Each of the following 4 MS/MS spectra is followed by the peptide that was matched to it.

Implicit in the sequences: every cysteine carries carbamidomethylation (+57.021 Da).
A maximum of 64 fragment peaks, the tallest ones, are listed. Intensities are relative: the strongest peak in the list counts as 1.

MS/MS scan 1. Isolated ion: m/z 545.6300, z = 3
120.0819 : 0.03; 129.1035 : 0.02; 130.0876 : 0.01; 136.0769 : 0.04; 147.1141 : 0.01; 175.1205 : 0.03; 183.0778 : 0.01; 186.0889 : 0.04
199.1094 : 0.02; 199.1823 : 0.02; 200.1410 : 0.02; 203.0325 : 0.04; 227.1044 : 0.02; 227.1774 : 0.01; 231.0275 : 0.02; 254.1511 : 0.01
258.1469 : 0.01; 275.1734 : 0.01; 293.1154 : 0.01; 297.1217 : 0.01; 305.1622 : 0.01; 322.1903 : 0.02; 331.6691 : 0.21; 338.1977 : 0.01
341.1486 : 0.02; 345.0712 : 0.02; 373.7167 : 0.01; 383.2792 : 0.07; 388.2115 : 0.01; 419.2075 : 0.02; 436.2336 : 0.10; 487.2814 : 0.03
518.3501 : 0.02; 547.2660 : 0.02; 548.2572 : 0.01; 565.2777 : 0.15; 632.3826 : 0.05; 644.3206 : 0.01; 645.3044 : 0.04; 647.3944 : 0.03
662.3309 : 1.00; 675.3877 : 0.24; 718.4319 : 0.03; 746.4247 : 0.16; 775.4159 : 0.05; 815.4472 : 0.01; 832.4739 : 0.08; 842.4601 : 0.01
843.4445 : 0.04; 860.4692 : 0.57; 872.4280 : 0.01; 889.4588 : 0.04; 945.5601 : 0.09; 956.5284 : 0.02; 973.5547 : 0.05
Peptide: RLLYEANLPENFR
Reliability: firm
Matched intensity: 92%
Source protein: Stromal membrane-associated protein 1 (SMAP1, Q8IYB5)
Order not shown by the fragments: R1-L3, Y4-E5
Interpreted peaks:
120.0819 : 0.03 [immonium F]; 129.1035 : 0.02 [n/a]; 130.0876 : 0.01 [n/a]; 136.0769 : 0.04 [immonium Y]; 147.1141 : 0.01 [n/a]; 175.1205 : 0.03 [y1]; 183.0778 : 0.01 [n/a]; 186.0889 : 0.04 [AN internal]
199.1094 : 0.02 [PE-CO internal]; 199.1823 : 0.02 [LL-CO internal]; 200.1410 : 0.02 [n/a]; 203.0325 : 0.04 [n/a]; 227.1044 : 0.02 [PE internal]; 227.1774 : 0.01 [LL internal]; 231.0275 : 0.02 [n/a]; 254.1511 : 0.01 [n/a]
258.1469 : 0.01 [n/a]; 275.1734 : 0.01 [n/a]; 293.1154 : 0.01 [YE internal]; 297.1217 : 0.01 [n/a]; 305.1622 : 0.01 [y2-NH3]; 322.1903 : 0.02 [y2]; 331.6691 : 0.21 [y5 2+]; 338.1977 : 0.01 [b5 2+]
341.1486 : 0.02 [PEN internal]; 345.0712 : 0.02 [n/a]; 373.7167 : 0.01 [b6 2+]; 383.2792 : 0.07 [b3]; 388.2115 : 0.01 [y6 2+]; 419.2075 : 0.02 [y3-NH3]; 436.2336 : 0.10 [y3]; 487.2814 : 0.03 [b8 2+]
518.3501 : 0.02 [n/a]; 547.2660 : 0.02 [y4-H2O]; 548.2572 : 0.01 [n/a]; 565.2777 : 0.15 [y4]; 632.3826 : 0.05 [n/a]; 644.3206 : 0.01 [y5-H2O]; 645.3044 : 0.04 [y5-NH3]; 647.3944 : 0.03 [a5]
662.3309 : 1.00 [y5]; 675.3877 : 0.24 [b5]; 718.4319 : 0.03 [a6]; 746.4247 : 0.16 [b6]; 775.4159 : 0.05 [y6]; 815.4472 : 0.01 [n/a]; 832.4739 : 0.08 [a7]; 842.4601 : 0.01 [b7-H2O]
843.4445 : 0.04 [b7-NH3]; 860.4692 : 0.57 [b7]; 872.4280 : 0.01 [y7-NH3]; 889.4588 : 0.04 [y7]; 945.5601 : 0.09 [a8]; 956.5284 : 0.02 [b8-NH3]; 973.5547 : 0.05 [b8]

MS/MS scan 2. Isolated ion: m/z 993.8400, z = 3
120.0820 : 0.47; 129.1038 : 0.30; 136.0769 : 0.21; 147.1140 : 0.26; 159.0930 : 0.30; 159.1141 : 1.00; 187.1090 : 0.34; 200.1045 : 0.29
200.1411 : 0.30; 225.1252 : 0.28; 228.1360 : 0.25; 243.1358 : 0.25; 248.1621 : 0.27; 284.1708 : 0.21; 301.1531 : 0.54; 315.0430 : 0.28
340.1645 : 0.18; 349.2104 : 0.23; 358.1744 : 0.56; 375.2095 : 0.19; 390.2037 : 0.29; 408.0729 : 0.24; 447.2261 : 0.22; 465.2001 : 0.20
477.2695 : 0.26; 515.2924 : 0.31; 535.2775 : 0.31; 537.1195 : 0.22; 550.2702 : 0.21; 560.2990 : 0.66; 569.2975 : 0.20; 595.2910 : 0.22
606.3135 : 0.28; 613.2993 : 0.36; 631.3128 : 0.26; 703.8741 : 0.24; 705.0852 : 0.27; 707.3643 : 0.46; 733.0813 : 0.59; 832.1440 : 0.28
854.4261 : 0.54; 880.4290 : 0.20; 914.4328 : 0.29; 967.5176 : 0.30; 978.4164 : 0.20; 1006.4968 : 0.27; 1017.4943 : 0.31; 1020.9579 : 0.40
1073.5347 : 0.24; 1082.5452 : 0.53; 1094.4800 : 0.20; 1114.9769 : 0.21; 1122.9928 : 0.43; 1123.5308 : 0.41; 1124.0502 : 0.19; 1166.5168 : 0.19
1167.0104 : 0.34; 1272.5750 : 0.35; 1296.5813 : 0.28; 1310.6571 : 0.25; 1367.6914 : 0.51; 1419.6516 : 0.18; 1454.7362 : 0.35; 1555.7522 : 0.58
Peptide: AQGTPSAPAAATLSTVTSGDLDLFTEQTTK
Reliability: firm
Matched intensity: 36%
Source protein: Stromal membrane-associated protein 1 (SMAP1, Q8IYB5)
Order not shown by the fragments: G3-T4, P5-A7, P8-V16, T17-S18, D20-L21
Interpreted peaks:
120.0820 : 0.47 [immonium F]; 129.1038 : 0.30 [y1-H2O]; 136.0769 : 0.21 [n/a]; 147.1140 : 0.26 [y1]; 159.0930 : 0.30 [n/a]; 159.1141 : 1.00 [n/a]; 187.1090 : 0.34 [n/a]; 200.1045 : 0.29 [b2]
200.1411 : 0.30 [n/a]; 225.1252 : 0.28 [n/a]; 228.1360 : 0.25 [n/a]; 243.1358 : 0.25 [n/a]; 248.1621 : 0.27 [y2]; 284.1708 : 0.21 [n/a]; 301.1531 : 0.54 [n/a]; 315.0430 : 0.28 [n/a]
340.1645 : 0.18 [b4-H2O]; 349.2104 : 0.23 [y3]; 358.1744 : 0.56 [b4]; 375.2095 : 0.19 [n/a]; 390.2037 : 0.29 [n/a]; 408.0729 : 0.24 [n/a]; 447.2261 : 0.22 [n/a]; 465.2001 : 0.20 [n/a]
477.2695 : 0.26 [y4]; 515.2924 : 0.31 [n/a]; 535.2775 : 0.31 [n/a]; 537.1195 : 0.22 [n/a]; 550.2702 : 0.21 [n/a]; 560.2990 : 0.66 [n/a]; 569.2975 : 0.20 [n/a]; 595.2910 : 0.22 [b7-H2O]
606.3135 : 0.28 [y5]; 613.2993 : 0.36 [b7]; 631.3128 : 0.26 [n/a]; 703.8741 : 0.24 [n/a]; 705.0852 : 0.27 [n/a]; 707.3643 : 0.46 [y6]; 733.0813 : 0.59 [n/a]; 832.1440 : 0.28 [n/a]
854.4261 : 0.54 [y7]; 880.4290 : 0.20 [n/a]; 914.4328 : 0.29 [n/a]; 967.5176 : 0.30 [y8]; 978.4164 : 0.20 [n/a]; 1006.4968 : 0.27 [b12-H2O]; 1017.4943 : 0.31 [n/a]; 1020.9579 : 0.40 [n/a]
1073.5347 : 0.24 [n/a]; 1082.5452 : 0.53 [y9]; 1094.4800 : 0.20 [n/a]; 1114.9769 : 0.21 [n/a]; 1122.9928 : 0.43 [n/a]; 1123.5308 : 0.41 [n/a]; 1124.0502 : 0.19 [n/a]; 1166.5168 : 0.19 [n/a]
1167.0104 : 0.34 [n/a]; 1272.5750 : 0.35 [n/a]; 1296.5813 : 0.28 [n/a]; 1310.6571 : 0.25 [y11]; 1367.6914 : 0.51 [y12]; 1419.6516 : 0.18 [n/a]; 1454.7362 : 0.35 [y29 2+]; 1555.7522 : 0.58 [y14]

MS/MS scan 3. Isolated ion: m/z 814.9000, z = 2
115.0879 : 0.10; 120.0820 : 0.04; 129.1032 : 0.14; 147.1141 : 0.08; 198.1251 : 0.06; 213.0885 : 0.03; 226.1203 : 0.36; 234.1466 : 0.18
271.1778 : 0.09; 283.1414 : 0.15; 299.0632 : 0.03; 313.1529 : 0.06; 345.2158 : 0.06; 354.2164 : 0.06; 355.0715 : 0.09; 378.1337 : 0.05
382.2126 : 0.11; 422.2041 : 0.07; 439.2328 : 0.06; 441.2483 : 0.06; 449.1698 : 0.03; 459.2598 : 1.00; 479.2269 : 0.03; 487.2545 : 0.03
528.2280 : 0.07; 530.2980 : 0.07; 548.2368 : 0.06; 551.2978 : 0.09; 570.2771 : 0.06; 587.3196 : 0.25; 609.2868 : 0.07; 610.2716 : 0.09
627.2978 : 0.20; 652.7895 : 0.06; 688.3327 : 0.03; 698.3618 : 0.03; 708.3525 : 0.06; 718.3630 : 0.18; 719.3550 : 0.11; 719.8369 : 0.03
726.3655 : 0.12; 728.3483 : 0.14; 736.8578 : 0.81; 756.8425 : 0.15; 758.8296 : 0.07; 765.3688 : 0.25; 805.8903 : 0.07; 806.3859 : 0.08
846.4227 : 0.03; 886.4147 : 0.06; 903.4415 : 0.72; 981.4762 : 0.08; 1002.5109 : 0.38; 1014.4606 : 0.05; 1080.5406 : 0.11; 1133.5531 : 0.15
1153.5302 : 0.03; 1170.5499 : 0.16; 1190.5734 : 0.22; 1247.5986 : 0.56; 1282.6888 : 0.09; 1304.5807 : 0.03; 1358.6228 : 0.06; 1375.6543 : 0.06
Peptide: VGPQGGMVGQMGAPQSK
Reliability: firm
Matched intensity: 81%
Source protein: Stromal membrane-associated protein 1 (SMAP1, Q8IYB5)
Order not shown by the fragments: P14-Q15
Interpreted peaks:
115.0879 : 0.10 [n/a]; 120.0820 : 0.04 [n/a]; 129.1032 : 0.14 [a2]; 147.1141 : 0.08 [y1]; 198.1251 : 0.06 [PQ-CO internal]; 213.0885 : 0.03 [n/a]; 226.1203 : 0.36 [PQ internal]; 234.1466 : 0.18 [y2]
271.1778 : 0.09 [n/a]; 283.1414 : 0.15 [GPQ internal]; 299.0632 : 0.03 [n/a]; 313.1529 : 0.06 [PQS internal]; 345.2158 : 0.06 [n/a]; 354.2164 : 0.06 [a4]; 355.0715 : 0.09 [n/a]; 378.1337 : 0.05 [n/a]
382.2126 : 0.11 [b4]; 422.2041 : 0.07 [b5-NH3]; 439.2328 : 0.06 [b5]; 441.2483 : 0.06 [y4-H2O]; 449.1698 : 0.03 [n/a]; 459.2598 : 1.00 [y4]; 479.2269 : 0.03 [b6-NH3]; 487.2545 : 0.03 [n/a]
528.2280 : 0.07 [n/a]; 530.2980 : 0.07 [y5]; 548.2368 : 0.06 [n/a]; 551.2978 : 0.09 [n/a]; 570.2771 : 0.06 [PQGGMV internal]; 587.3196 : 0.25 [y6]; 609.2868 : 0.07 [b7-H2O]; 610.2716 : 0.09 [b7-NH3]
627.2978 : 0.20 [b7]; 652.7895 : 0.06 [n/a]; 688.3327 : 0.03 [y14 2+]; 698.3618 : 0.03 [n/a]; 708.3525 : 0.06 [b8-H2O]; 718.3630 : 0.18 [y7]; 719.3550 : 0.11 [n/a]; 719.8369 : 0.03 [n/a]
726.3655 : 0.12 [b8]; 728.3483 : 0.14 [y15-NH3 2+]; 736.8578 : 0.81 [y15 2+]; 756.8425 : 0.15 [n/a]; 758.8296 : 0.07 [n/a]; 765.3688 : 0.25 [y16 2+]; 805.8903 : 0.07 [n/a]; 806.3859 : 0.08 [precursor-NH3 2+]
846.4227 : 0.03 [y8]; 886.4147 : 0.06 [y9-NH3]; 903.4415 : 0.72 [y9]; 981.4762 : 0.08 [n/a]; 1002.5109 : 0.38 [y10]; 1014.4606 : 0.05 [n/a]; 1080.5406 : 0.11 [n/a]; 1133.5531 : 0.15 [y11]
1153.5302 : 0.03 [b13-NH3]; 1170.5499 : 0.16 [b13]; 1190.5734 : 0.22 [y12]; 1247.5986 : 0.56 [y13]; 1282.6888 : 0.09 [n/a]; 1304.5807 : 0.03 [n/a]; 1358.6228 : 0.06 [y14-NH3]; 1375.6543 : 0.06 [y14]

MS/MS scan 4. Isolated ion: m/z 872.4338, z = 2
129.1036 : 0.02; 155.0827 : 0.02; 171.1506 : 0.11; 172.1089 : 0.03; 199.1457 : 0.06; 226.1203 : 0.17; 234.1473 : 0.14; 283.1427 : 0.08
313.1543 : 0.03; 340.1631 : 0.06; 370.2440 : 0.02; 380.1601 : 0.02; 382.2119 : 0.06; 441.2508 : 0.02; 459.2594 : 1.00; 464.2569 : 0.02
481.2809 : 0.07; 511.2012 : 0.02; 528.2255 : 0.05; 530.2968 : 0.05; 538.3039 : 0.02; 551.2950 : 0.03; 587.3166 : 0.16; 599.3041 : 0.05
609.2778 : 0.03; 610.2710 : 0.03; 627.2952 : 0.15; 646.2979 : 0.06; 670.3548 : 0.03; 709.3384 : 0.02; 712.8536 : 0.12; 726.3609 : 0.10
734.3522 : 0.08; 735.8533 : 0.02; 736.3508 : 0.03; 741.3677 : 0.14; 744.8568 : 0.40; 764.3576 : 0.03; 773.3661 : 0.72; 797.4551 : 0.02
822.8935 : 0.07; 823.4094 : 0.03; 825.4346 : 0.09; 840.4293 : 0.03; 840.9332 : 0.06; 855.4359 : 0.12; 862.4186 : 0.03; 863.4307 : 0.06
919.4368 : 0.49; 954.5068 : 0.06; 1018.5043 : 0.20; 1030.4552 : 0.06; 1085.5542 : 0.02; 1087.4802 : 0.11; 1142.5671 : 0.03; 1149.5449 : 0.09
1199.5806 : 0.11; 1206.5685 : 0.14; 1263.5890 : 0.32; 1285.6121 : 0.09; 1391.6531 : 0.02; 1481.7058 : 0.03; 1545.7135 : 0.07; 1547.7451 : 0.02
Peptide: VVGPQGGMVGQM(ox)GAPQSK
Reliability: firm
Matched intensity: 86%
Source protein: Stromal membrane-associated protein 1 (SMAP1, Q8IYB5)
Order not shown by the fragments: P15-Q16, S17-K18
Interpreted peaks:
129.1036 : 0.02 [y1-H2O]; 155.0827 : 0.02 [GP internal]; 171.1506 : 0.11 [a2]; 172.1089 : 0.03 [n/a]; 199.1457 : 0.06 [b2]; 226.1203 : 0.17 [PQ internal]; 234.1473 : 0.14 [y2]; 283.1427 : 0.08 [GPQ internal]
313.1543 : 0.03 [PQS internal]; 340.1631 : 0.06 [GPQG internal]; 370.2440 : 0.02 [n/a]; 380.1601 : 0.02 [n/a]; 382.2119 : 0.06 [VGPQ internal]; 441.2508 : 0.02 [y4-H2O]; 459.2594 : 1.00 [y4]; 464.2569 : 0.02 [b5-NH3]
481.2809 : 0.07 [b5]; 511.2012 : 0.02 [n/a]; 528.2255 : 0.05 [n/a]; 530.2968 : 0.05 [y5]; 538.3039 : 0.02 [b6]; 551.2950 : 0.03 [n/a]; 587.3166 : 0.16 [y6]; 599.3041 : 0.05 [n/a]
609.2778 : 0.03 [n/a]; 610.2710 : 0.03 [n/a]; 627.2952 : 0.15 [n/a]; 646.2979 : 0.06 [n/a]; 670.3548 : 0.03 [y7-CH4SO]; 709.3384 : 0.02 [b8-NH3]; 712.8536 : 0.12 [y15-CH4SO 2+]; 726.3609 : 0.10 [b8]
734.3522 : 0.08 [y7]; 735.8533 : 0.02 [y15-H2O 2+]; 736.3508 : 0.03 [y15-H2O 2+ isotope]; 741.3677 : 0.14 [y16-CH4SO 2+]; 744.8568 : 0.40 [y15 2+]; 764.3576 : 0.03 [y16-H2O 2+]; 773.3661 : 0.72 [y16 2+]; 797.4551 : 0.02 [n/a]
822.8935 : 0.07 [y17 2+]; 823.4094 : 0.03 [n/a]; 825.4346 : 0.09 [b9]; 840.4293 : 0.03 [n/a]; 840.9332 : 0.06 [n/a]; 855.4359 : 0.12 [y9-CH4SO]; 862.4186 : 0.03 [y8]; 863.4307 : 0.06 [precursor-H2O 2+]
919.4368 : 0.49 [y9]; 954.5068 : 0.06 [y10-CH4SO]; 1018.5043 : 0.20 [y10]; 1030.4552 : 0.06 [n/a]; 1085.5542 : 0.02 [y11-CH4SO]; 1087.4802 : 0.11 [n/a]; 1142.5671 : 0.03 [y12-CH4SO]; 1149.5449 : 0.09 [y11]
1199.5806 : 0.11 [n/a]; 1206.5685 : 0.14 [y12]; 1263.5890 : 0.32 [y13]; 1285.6121 : 0.09 [b14]; 1391.6531 : 0.02 [y14]; 1481.7058 : 0.03 [n/a]; 1545.7135 : 0.07 [y16]; 1547.7451 : 0.02 [n/a]

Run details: Taxon: Homo sapiens. Spectra were acquired by HCD fragmentation.